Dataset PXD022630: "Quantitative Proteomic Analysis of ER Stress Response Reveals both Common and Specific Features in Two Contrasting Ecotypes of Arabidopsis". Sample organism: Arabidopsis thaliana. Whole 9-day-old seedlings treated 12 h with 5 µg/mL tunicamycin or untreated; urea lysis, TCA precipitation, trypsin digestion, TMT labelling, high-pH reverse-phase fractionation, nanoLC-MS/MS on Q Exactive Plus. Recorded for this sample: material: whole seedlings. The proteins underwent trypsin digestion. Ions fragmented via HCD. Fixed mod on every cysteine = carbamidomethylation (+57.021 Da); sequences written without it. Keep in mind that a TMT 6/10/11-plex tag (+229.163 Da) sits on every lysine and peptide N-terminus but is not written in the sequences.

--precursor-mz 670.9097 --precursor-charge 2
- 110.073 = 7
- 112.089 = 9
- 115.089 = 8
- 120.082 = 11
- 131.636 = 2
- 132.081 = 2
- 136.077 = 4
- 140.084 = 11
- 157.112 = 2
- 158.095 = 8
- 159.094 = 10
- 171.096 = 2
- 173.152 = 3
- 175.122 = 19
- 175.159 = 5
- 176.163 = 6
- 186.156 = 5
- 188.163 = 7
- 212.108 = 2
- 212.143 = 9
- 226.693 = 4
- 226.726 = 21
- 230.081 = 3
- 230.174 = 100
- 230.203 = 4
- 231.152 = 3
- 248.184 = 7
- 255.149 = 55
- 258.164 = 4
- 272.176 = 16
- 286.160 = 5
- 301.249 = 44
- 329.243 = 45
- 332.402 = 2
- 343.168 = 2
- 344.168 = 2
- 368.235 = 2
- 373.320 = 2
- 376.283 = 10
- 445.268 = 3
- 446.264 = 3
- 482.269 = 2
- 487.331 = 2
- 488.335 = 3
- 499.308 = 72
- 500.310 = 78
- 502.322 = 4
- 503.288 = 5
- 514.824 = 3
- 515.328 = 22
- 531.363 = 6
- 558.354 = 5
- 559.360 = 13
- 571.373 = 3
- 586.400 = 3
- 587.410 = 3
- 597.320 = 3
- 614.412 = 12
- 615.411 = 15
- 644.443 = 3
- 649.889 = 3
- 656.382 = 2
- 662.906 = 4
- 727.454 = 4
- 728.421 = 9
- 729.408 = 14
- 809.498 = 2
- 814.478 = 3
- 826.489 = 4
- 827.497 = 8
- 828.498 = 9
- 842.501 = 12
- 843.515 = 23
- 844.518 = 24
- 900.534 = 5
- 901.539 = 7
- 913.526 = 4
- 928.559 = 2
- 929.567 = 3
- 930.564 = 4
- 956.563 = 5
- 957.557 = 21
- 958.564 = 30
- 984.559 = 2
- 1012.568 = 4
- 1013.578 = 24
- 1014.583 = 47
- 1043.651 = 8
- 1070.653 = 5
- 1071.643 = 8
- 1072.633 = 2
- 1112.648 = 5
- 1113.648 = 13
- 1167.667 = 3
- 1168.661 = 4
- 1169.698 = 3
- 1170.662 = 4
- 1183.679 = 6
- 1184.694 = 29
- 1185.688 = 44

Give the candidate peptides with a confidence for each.
VWVLDGGLPR
Match confidence: very strong

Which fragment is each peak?
y1+ = 175.122 | y2+ = 272.176 | y5+ = 499.308 | y8+ = 826.489 | y9+ = 1012.568 | b1+ = 329.243 | b2+ = 515.328 | b5+ = 842.501 | b7+ = 956.563 | y1-H2O+ = 157.112 | y1-NH3+ = 158.095 | y2-NH3+ = 255.149 | y3-NH3+ = 368.235 | y5-NH3+ = 482.269 | y6-NH3+ = 597.320 | a1+ = 301.249 | a2+ = 487.331 | a3+ = 586.400 | a7+ = 928.559 | internal DGG = 230.081 | internal LDGG = 343.168 | immonium R-NH3 = 112.089 | immonium W = 159.094 | whole tag = 230.174

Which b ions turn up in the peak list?
b1, b2, b5 and b7.